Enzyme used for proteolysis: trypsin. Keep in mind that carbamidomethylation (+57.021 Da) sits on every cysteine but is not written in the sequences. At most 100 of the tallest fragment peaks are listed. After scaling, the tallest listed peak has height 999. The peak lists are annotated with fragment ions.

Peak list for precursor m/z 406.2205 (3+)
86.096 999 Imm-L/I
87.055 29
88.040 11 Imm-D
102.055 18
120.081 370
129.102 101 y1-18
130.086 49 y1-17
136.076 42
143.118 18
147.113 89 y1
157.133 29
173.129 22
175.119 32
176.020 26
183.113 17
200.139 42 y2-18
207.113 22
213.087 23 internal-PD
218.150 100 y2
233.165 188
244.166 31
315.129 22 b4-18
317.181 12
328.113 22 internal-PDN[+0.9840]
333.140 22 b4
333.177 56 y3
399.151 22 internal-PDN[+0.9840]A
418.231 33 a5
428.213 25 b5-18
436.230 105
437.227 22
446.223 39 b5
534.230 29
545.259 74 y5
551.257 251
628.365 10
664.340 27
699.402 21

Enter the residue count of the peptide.
Residue count: 12.

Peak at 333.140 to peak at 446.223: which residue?
The residue matching the gap of 113.083 is leucine or isoleucine (L/I), residue mass 113.084.

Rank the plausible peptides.
TSSGIIIPDN[+0.9840]AK
Est. probability: 0.99

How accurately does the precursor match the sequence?
The error is +4.1 ppm, given a calculated m/z of 406.2188.

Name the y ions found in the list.
y1, y2, y3 and y5.